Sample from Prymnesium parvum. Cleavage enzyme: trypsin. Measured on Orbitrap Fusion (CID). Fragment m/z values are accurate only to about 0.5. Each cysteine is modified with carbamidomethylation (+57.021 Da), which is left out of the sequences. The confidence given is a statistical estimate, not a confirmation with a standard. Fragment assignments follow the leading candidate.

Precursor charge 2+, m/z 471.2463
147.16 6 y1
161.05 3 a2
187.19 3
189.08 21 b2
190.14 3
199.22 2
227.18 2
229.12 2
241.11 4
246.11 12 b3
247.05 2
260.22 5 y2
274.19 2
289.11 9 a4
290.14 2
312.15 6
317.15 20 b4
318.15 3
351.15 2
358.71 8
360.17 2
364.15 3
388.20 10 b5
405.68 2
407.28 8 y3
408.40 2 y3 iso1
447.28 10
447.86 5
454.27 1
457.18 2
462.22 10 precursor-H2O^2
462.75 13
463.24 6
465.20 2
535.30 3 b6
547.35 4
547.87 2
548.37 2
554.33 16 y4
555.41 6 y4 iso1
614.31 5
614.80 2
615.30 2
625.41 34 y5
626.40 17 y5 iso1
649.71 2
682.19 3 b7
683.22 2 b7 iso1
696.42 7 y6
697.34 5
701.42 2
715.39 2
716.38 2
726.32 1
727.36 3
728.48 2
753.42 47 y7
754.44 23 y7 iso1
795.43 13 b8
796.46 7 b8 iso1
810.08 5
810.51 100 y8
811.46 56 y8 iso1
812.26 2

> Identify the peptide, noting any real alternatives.
MGGAAFFIK
Confidence: high

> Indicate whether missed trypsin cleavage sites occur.
No.

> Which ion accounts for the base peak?
Peak m/z 810.51 -> y8: the last 8 residues (GGAAFFIK), charge 1+.

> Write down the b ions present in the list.
b2, b3, b4, b5, b6, b7 and b8.